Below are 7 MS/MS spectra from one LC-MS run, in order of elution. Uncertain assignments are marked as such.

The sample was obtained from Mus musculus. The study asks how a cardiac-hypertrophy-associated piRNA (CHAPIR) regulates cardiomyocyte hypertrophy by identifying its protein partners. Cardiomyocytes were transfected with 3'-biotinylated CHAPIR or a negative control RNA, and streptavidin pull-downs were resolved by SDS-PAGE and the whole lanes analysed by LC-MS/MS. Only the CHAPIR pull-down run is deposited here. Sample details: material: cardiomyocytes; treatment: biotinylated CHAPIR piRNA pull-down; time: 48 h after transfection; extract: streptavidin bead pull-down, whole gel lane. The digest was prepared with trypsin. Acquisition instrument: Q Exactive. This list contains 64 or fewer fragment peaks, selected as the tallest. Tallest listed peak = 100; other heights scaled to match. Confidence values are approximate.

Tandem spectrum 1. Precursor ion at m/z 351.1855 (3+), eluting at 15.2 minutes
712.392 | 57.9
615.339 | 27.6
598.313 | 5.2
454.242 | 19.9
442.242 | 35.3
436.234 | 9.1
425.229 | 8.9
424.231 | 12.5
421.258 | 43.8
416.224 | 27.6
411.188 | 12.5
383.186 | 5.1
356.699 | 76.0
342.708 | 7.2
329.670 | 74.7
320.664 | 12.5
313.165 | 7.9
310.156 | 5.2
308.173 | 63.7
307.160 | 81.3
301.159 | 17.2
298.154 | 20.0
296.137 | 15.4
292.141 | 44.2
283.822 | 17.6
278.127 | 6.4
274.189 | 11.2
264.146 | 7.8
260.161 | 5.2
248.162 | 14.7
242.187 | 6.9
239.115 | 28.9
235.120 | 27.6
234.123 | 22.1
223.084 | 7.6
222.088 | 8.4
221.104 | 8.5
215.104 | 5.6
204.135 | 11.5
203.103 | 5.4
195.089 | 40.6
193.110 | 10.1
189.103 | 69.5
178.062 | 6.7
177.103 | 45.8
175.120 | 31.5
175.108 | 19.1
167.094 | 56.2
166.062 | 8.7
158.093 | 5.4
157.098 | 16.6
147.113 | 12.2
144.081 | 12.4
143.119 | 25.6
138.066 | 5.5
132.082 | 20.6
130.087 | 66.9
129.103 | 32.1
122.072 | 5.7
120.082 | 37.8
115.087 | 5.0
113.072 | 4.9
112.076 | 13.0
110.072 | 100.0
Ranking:
1) TTHPH[Carbamidomethyl]FVR, probability 90%
Order not shown by the fragments: none
Annotation:
- 110.072: H immonium
- 120.082: F immonium
- 158.093: y1-NH3
- 175.108: a2
- 175.120: y1
- 203.103: b2
- 274.189: y2
- 283.822: y6^3+
- 308.173: y4^2+
- 356.699: y5^2+
- 421.258: y3
- 425.229: y6^2+
- 598.313: y4-NH3
- 615.339: y4
- 712.392: y5

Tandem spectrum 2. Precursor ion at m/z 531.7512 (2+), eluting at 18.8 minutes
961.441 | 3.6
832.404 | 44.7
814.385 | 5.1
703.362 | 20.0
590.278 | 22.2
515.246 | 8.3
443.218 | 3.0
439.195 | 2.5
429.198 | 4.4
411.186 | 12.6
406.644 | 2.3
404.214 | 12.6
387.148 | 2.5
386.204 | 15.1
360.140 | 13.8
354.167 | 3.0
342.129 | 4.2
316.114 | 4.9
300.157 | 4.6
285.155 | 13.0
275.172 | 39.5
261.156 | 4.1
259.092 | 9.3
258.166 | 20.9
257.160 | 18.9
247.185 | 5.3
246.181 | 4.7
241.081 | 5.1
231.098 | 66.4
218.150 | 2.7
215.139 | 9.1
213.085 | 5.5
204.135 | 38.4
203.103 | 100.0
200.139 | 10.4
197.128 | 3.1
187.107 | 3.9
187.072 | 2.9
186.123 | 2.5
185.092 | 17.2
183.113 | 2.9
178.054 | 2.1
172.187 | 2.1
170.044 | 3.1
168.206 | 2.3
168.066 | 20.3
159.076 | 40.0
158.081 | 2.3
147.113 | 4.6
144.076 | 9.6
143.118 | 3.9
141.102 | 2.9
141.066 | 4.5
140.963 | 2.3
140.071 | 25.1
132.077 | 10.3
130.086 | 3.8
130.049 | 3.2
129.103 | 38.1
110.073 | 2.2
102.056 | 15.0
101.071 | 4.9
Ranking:
1) TEELE[Carbamidomethyl]QEK, probability 70%
Annotation:
- 101.071: Q immonium
- 102.056: E immonium
- 129.103: y1-H2O
- 130.086: y1-NH3
- 147.113: y1
- 203.103: a2
- 213.085: b2-H2O
- 231.098: b2
- 241.081: internal-EE-H2O
- 259.092: internal-EE
- 300.157: internal-LE[Carbamidomethyl]
- 342.129: b3-H2O
- 360.140: b3
- 386.204: y3-H2O
- 404.214: y3
- 411.186: internal-ELE[Carbamidomethyl]-H2O
- 429.198: internal-ELE[Carbamidomethyl]
- 590.278: y4
- 703.362: y5
- 832.404: y6
- 961.441: y7

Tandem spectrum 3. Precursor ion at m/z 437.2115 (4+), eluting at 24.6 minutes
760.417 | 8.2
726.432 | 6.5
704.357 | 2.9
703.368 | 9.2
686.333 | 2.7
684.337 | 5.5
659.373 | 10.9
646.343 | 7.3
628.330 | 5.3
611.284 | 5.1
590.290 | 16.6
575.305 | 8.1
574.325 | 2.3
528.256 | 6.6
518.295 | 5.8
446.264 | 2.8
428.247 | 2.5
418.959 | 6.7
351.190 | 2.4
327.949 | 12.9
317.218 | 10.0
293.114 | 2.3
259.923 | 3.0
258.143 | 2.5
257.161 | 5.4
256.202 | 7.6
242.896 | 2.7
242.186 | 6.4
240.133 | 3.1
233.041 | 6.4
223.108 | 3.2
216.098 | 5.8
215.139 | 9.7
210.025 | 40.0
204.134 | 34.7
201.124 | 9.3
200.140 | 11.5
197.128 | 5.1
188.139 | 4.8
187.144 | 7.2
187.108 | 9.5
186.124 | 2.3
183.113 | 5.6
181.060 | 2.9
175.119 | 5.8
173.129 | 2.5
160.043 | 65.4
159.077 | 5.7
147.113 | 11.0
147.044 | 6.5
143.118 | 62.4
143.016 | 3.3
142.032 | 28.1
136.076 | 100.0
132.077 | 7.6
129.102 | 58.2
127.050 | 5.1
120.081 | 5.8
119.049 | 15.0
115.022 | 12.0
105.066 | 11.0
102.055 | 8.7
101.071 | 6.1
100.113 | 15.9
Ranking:
1) YSQKEDKYEEEIK[Carbamidomethyl], probability 65%
2) YSQKEDKYEEE[Carbamidomethyl]IK, probability 5%
Annotation for the leading candidate:
- 101.071: Q immonium
- 102.055: E immonium
- 136.076: Y immonium
- 186.124: y1-H2O
- 187.108: y1-NH3
- 204.134: y1
- 223.108: a2
- 317.218: y2
- 428.247: y3-H2O
- 446.264: y3
- 528.256: y12^3+
- 575.305: y4
- 611.284: y9-H2O^2+
- 684.337: y10^2+
- 686.333: y5-H2O
- 704.357: y5

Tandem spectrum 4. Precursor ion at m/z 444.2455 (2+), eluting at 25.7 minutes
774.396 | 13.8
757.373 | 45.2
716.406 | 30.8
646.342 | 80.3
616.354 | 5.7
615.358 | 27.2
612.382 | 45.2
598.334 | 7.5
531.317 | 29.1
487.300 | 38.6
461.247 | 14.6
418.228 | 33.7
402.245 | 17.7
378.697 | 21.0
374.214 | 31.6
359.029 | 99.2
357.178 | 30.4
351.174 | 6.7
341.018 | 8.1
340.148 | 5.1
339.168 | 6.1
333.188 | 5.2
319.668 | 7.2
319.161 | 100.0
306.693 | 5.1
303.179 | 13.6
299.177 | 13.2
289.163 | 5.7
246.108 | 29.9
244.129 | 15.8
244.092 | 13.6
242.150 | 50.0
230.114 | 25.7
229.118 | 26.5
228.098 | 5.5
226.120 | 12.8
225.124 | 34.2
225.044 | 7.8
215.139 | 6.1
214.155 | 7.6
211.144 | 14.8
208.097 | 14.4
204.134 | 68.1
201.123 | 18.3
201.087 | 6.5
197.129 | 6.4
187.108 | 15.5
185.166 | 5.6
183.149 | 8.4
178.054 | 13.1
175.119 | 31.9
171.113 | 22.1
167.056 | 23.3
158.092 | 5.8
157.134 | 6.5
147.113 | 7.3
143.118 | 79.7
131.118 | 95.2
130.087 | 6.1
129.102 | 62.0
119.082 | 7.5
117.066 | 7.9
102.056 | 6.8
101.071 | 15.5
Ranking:
1) LQDLVD[Carbamidomethyl]K, probability 75%
Annotation:
- 101.071: Q immonium
- 129.102: y1-H2O
- 130.087: y1-NH3
- 147.113: y1
- 214.155: a2
- 225.124: b2-NH3
- 242.150: b2
- 319.161: y2
- 339.168: b3-H2O
- 340.148: b3-NH3
- 357.178: b3
- 378.697: y6-H2O^2+
- 418.228: y3
- 531.317: y4
- 646.342: y5
- 757.373: y6-NH3
- 774.396: y6

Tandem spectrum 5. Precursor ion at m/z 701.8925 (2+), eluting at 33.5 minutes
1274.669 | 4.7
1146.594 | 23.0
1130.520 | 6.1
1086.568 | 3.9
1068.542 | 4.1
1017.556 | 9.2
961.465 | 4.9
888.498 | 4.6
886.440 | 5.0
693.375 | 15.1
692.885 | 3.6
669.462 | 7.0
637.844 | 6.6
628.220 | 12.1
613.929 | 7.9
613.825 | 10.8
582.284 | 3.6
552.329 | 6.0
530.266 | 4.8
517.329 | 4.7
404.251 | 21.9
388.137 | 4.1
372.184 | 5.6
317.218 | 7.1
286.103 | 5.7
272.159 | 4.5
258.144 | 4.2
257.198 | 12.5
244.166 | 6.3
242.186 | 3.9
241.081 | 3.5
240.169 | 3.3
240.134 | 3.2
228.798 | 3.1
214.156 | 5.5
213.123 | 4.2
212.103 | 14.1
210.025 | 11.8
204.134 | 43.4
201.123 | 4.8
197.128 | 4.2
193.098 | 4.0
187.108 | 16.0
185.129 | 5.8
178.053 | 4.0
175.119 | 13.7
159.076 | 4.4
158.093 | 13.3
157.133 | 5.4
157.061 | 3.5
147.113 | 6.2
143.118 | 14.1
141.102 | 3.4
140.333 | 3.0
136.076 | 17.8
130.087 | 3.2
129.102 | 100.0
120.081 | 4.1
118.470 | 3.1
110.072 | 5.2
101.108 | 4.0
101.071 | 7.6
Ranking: no confident match

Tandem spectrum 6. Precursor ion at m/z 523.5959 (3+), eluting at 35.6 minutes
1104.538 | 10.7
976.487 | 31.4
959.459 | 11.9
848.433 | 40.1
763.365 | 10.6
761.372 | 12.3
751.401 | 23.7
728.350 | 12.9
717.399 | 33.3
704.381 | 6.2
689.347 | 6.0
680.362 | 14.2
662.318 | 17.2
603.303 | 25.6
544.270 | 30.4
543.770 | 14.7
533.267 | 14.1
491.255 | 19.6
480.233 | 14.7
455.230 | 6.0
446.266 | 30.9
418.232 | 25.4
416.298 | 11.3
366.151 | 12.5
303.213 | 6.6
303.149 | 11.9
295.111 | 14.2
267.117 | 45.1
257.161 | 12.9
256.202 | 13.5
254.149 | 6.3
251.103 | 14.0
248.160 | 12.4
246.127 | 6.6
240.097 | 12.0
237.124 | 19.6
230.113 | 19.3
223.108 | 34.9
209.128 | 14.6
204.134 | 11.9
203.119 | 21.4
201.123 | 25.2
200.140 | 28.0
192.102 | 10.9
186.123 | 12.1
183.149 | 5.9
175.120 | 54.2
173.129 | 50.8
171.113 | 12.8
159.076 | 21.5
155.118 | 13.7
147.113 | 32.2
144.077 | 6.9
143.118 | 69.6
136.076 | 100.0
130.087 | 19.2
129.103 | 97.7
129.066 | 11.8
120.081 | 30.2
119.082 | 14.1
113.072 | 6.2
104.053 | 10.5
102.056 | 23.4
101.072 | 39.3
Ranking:
1) LSYTQQMED[Carbamidomethyl]LKR, probability 40%
2) LSYTQQME[Carbamidomethyl]DLKR, probability 30%
Annotation for the leading candidate:
- 101.072: Q immonium
- 102.056: E immonium
- 104.053: M immonium
- 136.076: Y immonium
- 173.129: a2
- 175.120: y1
- 200.140: y3-NH3^2+
- 201.123: b2
- 303.213: y2
- 416.298: y3
- 480.233: y7-NH3^2+
- 543.770: y8-H2O^2+
- 544.270: y8-NH3^2+
- 603.303: y9^2+
- 717.399: y5
- 728.350: y11^2+
- 848.433: y6
- 959.459: y7-NH3
- 976.487: y7
- 1104.538: y8

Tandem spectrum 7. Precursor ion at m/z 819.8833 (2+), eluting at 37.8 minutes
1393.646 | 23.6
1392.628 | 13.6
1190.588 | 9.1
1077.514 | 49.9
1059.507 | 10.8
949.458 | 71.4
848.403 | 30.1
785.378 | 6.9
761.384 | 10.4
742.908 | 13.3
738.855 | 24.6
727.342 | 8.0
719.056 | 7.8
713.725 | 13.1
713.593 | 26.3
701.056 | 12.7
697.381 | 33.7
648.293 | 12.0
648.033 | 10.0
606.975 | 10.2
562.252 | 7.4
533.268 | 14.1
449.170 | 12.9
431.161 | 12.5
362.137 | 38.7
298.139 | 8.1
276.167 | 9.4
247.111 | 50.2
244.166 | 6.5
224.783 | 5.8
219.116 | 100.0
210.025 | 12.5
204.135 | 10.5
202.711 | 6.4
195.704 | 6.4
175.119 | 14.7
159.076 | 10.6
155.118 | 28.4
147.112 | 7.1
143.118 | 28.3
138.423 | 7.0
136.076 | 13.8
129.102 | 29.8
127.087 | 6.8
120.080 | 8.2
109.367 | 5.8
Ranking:
1) M[Oxidation]VDSLQTSLDAE[Carbamidomethyl]TR, probability 70%
Annotation:
- 175.119: y1
- 219.116: a2
- 247.111: b2
- 276.167: y2
- 298.139: b3-CH4SO
- 362.137: b3
- 431.161: b4-H2O
- 449.170: b4
- 533.268: y4
- 562.252: b5
- 648.293: y5
- 761.384: y6
- 848.403: y7
- 949.458: y8
- 1059.507: y9-H2O
- 1077.514: y9
- 1190.588: y10